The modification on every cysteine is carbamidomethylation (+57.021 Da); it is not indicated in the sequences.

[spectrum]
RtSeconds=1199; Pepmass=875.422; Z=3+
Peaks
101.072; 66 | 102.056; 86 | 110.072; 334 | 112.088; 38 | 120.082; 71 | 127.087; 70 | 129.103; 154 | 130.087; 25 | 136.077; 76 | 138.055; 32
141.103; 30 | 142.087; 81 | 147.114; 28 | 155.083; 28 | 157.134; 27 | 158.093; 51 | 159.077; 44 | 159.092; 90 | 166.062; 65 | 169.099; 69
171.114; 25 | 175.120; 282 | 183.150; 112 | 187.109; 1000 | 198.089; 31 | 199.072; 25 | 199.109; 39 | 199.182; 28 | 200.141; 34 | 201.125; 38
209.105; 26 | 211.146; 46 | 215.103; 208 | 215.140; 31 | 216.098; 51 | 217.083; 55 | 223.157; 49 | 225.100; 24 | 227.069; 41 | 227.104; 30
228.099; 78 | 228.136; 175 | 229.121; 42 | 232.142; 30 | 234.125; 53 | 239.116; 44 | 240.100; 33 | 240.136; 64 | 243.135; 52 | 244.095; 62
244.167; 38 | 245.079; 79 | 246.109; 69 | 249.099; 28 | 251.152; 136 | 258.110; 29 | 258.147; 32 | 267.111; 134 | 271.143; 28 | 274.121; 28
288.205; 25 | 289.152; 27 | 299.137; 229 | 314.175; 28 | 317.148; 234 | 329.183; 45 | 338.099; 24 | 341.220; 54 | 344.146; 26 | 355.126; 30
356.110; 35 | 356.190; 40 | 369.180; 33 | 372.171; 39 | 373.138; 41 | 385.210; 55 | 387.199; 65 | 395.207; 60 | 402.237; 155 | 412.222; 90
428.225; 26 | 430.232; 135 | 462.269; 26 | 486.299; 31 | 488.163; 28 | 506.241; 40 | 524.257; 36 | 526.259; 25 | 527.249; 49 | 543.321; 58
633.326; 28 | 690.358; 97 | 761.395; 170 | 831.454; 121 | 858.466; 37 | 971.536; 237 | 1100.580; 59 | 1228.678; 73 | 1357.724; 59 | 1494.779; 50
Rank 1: DVEDEQDWIHEKEPIAGSTNVGR (99%)
Elemental formula: C111H170N32O42
Matched intensity: 48%
Observed mass: 2623.244 Da
Annotation: 175.120 -> y1 +R, 232.142 -> y2 +G, 690.358 -> y7, 761.395 -> y8 +A, 971.536 -> y10 +PI, 1100.580 -> y11 +E, 1228.678 -> y12 +K, 1357.724 -> y13 +E, 1494.779 -> y14 +H, 215.103 -> b2 +DV, 344.146 -> b3 +E, 158.093 -> y1-NH3, 428.225 -> y4-NH3, 187.109 -> a2, 198.089 -> AGS-H2O internal, 216.098 -> AGS internal, 228.099 -> GST-H2O internal, 246.109 -> GST internal, 271.143 -> NVG internal, 317.148 -> AGST internal, 329.183 -> IAGS internal, 355.126 -> DEQ-H2O internal, 373.138 -> DEQ internal, 395.207 -> HEK internal, 488.163 -> DEQD internal, 101.072 -> imm. Q, 102.056 -> imm. E, 110.072 -> imm. H, 112.088 -> imm. R-NH3, 159.092 -> imm. W

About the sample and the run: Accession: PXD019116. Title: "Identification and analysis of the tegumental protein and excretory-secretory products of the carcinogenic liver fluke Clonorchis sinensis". Species in the dataset: Rattus norvegicus and Clonorchis sinensis. Sample conditions: time: adult stage. The peptides result from digestion with trypsin. Acquisition instrument: LTQ Orbitrap Elite.